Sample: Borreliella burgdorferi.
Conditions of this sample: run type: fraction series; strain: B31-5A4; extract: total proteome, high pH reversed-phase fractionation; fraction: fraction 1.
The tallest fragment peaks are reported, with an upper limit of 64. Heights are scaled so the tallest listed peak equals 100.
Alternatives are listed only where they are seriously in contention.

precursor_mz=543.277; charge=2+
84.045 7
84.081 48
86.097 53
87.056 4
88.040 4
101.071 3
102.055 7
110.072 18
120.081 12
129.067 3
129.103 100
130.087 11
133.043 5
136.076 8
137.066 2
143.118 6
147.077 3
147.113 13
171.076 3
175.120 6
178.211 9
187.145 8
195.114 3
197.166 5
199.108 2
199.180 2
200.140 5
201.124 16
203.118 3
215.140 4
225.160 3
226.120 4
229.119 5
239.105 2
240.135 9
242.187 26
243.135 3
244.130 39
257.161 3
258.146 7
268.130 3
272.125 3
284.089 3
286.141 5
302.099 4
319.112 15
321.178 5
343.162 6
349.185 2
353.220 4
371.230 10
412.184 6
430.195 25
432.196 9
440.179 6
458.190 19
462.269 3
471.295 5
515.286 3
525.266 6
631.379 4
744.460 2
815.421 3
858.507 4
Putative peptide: no peptide assigned